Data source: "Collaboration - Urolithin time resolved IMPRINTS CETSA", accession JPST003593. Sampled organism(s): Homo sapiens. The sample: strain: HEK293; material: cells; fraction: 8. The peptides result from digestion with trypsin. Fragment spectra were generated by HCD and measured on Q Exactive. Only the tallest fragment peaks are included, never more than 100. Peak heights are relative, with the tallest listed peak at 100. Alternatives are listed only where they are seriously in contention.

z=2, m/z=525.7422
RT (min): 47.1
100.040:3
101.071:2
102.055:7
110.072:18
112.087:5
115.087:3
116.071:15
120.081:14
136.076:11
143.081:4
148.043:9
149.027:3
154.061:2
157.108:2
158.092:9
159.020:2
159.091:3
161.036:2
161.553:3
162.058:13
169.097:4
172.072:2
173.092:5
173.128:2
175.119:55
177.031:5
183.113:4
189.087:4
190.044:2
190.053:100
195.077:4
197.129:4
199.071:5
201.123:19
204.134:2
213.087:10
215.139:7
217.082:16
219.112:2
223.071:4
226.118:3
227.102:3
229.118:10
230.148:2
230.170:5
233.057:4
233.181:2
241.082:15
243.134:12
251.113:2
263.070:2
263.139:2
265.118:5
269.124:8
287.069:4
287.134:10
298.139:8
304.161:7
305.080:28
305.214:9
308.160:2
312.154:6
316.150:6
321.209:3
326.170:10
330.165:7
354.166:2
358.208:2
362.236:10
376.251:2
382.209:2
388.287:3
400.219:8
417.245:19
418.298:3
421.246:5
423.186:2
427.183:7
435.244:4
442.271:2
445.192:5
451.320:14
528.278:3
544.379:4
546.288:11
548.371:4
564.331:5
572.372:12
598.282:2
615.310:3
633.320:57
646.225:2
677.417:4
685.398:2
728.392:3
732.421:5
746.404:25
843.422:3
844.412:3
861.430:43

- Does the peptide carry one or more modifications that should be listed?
  Yes, it carries acetylation on the N-terminus and oxidation on M1.

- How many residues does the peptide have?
  8 residues.

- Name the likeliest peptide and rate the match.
  [+42.0106]-M[+15.9949]DLSELER [very strong, 99%]

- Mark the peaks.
  102.055 [imm E] | 112.087 [imm R-NH3] | 157.108 [y(1)-H2O] | 158.092 [y(1)-NH3] | 162.058 [a(1)] | 173.128 [LS-CO internal] | 175.119 [y(1)] | 183.113 [LS-H2O internal] | 189.087 [SE-CO internal] | 190.053 [b(1)] | 199.071 [SE-H2O internal] | 201.123 [LS internal] | 215.139 [EL-CO internal] | 217.082 [SE internal] | 229.118 [DL internal] | 241.082 [b(2)-CH4SO] | 243.134 [EL internal] | 287.069 [b(2)-H2O] | 287.134 [y(2)-NH3] | 298.139 [DLS-H2O internal] | 304.161 [y(2)] | 305.080 [b(2)] | 308.160 [y(5)-H2O++] | 312.154 [LSE-H2O internal] | 316.150 [DLS internal] | 330.165 [LSE internal] | 354.166 [b(3)-CH4SO] | 400.219 [y(3)-NH3] | 417.245 [y(3)] | 445.192 [DLSE internal] | 528.278 [y(4)-H2O] | 546.288 [y(4)] | 615.310 [y(5)-H2O] | 633.320 [y(5)] | 728.392 [y(6)-H2O] | 746.404 [y(6)] | 843.422 [y(7)-H2O] | 861.430 [y(7)]

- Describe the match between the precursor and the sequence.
  Using the theoretical m/z of 525.7422, one obtains an error of -0.1 ppm.